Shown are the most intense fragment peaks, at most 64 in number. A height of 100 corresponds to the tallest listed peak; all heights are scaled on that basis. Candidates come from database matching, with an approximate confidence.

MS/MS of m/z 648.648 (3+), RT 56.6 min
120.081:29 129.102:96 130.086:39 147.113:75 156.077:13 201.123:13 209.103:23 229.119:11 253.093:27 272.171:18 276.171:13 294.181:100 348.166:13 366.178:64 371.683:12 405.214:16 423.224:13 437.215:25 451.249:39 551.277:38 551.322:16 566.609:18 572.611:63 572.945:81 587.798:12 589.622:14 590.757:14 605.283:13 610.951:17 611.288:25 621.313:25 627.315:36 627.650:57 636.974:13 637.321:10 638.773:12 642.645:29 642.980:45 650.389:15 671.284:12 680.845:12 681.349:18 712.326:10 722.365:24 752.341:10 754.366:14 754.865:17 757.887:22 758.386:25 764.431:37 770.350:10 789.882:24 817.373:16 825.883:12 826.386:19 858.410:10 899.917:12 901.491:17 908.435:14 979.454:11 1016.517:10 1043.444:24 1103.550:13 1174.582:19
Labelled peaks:
y1 +K 147.11
y2 +F 294.18
y3 +E 423.22
y4 +K 551.32
y5 +V 650.39
y6 +N 764.43
y7 +H 901.49
y7²⁺ 451.25
y8 +D 1016.52
y9 +S 1103.55
y10 +A 1174.58
y10²⁺ 587.80
y12²⁺ +SV 680.85
y13²⁺ +M(+15.99) 754.37
y14²⁺ +A 789.88
y15²⁺ +H 858.41
y15³⁺ 572.61
y16³⁺ +D 610.95
b2 +LD 229.12
b3 +H 366.18
b4 +A 437.22
b6 +M(+15.99)S 671.28
b7 +V 770.35
b10 +ASD 1043.44
b11²⁺ +H 590.76
b15²⁺ 825.88
y1-H2O 129.10
y1-NH3 130.09
y2-H2O 276.17
y3-H2O 405.21
y13-CH4SO²⁺ 722.37
y14-CH4SO²⁺ 757.89
b3-H2O 348.17
b7-H2O 752.34
b10-CH4SO 979.45
b12-H2O²⁺ 638.77
b15-NH3²⁺ 817.37
a2 201.12
p-CH4SO³⁺ 627.32
p-H2O³⁺ 642.65
int. HA 209.10
int. DH 253.09
imm(F) 120.08
y15³⁺ iso1 572.95
y16³⁺ iso1 611.29
p-CH4SO³⁺ iso1 627.65
p-H2O³⁺ iso1 642.98
y12²⁺ iso1 681.35
y13²⁺ iso1 754.87
y14-CH4SO²⁺ iso1 758.39
b15²⁺ iso1 826.39
Best candidate: LDHAM(+15.99)SVASDHNVKEFK
P(correct): 0.99
Formula: C83H130N24O28S | Theoretical neutral mass: 1942.9207 Da | Share of listed intensity explained: 87% | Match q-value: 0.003 | From protein: PAX3- and PAX7-binding protein 1 (PAXBP1, Q9Y5B6) | Species: Homo sapiens

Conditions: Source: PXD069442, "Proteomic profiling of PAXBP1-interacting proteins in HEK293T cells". Taxonomy: Homo sapiens. Experimental condition: strain: HEK293T; material: cells; extract: in-gel tryptic digest of gel slices. Proteolysis was carried out with trypsin. The spectra come from Orbitrap Fusion, and fragmentation was by HCD.